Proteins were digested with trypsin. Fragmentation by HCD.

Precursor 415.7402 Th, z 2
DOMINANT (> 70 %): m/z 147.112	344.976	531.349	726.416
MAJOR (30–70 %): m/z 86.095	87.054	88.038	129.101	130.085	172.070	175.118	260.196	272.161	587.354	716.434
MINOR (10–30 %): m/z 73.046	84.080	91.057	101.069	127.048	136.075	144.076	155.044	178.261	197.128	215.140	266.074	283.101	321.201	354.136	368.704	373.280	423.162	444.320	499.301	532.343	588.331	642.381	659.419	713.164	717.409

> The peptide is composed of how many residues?
Peptide length = 8 residues.

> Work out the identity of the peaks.
y1 at 147.112, y5 at 531.349, y2 at 260.196, imm. L/I at 86.095, b2 at 172.070, y1-18 at 129.101, a1 at 87.054, y1-17 at 130.085, int(SAL) at 272.161, y7 at 716.434, y6-17 at 642.381, y4 at 444.320, a2 at 144.076, y6 at 659.419, imm. K-17 at 84.080, y3 at 373.280, b3-17 at 283.101, b2-17 at 155.044, y6-18^2+ at 321.201

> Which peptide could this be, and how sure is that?
NGQSALIK
How sure: firm

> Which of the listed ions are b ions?
b2.